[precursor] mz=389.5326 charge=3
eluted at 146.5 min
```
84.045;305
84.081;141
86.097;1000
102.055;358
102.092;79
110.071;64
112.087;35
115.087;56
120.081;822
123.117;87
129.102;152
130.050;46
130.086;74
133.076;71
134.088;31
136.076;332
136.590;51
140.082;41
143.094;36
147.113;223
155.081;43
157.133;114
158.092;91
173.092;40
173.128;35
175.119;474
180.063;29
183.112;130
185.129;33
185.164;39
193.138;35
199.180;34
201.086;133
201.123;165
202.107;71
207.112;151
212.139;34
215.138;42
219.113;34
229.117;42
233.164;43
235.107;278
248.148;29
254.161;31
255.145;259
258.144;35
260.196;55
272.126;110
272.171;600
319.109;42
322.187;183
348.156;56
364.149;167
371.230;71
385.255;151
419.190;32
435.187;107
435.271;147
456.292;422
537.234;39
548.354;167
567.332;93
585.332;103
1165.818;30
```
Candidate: YAEAFEALPR
ID confidence: 99%
Modified residues: none | Chemical formula: C54H79N13O16 | Mass error: -0.7 ppm | Bond coverage: 8 of 9 | Stretches of unproven order: Y1-A2
Peak annotations:
mz,ion
86.10,Imm-L/I
120.08,Imm-F
272.17,y2+
175.12,y1+
456.29,y4+
102.06,Imm-E
136.08,Imm-Y
84.05,Imm-E-H2O
235.11,b2+
255.15,y2-NH3+
364.15,b3+
385.26,y3+
207.11,a2+
201.09,int AE
157.13,int AL-CO
272.13,int AEA
435.19,b4+
585.33,y5+
158.09,y1-NH3+
348.16,int EAF
136.59,y2++
173.09,int AE-CO
112.09,Imm-R-NH3
219.11,int AF
185.13,int AL
419.19,int AEAF
254.16,y2-H2O+

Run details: The sample material stems from Danio rerio. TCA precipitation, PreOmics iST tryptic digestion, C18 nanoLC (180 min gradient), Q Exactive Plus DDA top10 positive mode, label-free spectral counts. Sample conditions: material: whole brain homogenate. Digestion of the proteins employed trypsin.